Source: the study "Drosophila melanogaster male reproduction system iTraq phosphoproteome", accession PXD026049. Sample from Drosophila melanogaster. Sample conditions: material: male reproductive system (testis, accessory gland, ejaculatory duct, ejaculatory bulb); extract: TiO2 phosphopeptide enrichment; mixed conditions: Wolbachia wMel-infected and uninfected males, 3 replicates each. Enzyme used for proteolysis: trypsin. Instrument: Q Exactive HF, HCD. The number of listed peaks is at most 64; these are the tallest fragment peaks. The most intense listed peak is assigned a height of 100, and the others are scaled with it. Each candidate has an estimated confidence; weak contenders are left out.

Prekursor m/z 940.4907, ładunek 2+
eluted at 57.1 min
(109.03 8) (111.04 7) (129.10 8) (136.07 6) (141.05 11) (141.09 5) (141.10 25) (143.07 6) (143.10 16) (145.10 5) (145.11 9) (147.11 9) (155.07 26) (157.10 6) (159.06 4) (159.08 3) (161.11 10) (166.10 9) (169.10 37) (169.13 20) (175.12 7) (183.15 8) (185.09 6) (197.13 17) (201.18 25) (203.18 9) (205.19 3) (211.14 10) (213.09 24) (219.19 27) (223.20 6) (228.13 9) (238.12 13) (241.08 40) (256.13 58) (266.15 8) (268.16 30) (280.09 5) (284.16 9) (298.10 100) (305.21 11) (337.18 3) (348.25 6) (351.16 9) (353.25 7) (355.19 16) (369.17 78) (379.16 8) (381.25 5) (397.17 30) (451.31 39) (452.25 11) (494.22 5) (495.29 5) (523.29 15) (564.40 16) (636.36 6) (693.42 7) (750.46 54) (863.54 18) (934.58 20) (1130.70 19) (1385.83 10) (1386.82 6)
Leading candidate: [+42.0106]-S[+79.9663]EGVPASPVAIGEIK[+304.2054]
Match confidence: 0.50
Next best: [+42.0106]-S[+79.9663]EGVPASPVAIGELK[+304.2054] 0.50
Ion assignments for the first candidate:
451.31  y1
564.40  y2
750.46  y4
863.54  y5
934.58  y6
1130.70  y8
1385.83  y11
693.42  y11^2+
636.36  y10-NH3^2+
241.08  b2-H3PO4
298.10  b3-H3PO4
397.17  b4-H3PO4
494.22  b5-H3PO4
238.12  int(PAS-H2O)
256.13  int(PAS)
266.15  int(SPV-H2O)
268.16  int(VPA)
284.16  int(SPV)
355.19  int(VPAS)
381.25  int(PVAI)
452.25  int(PASPV)
523.29  int(PASPVA)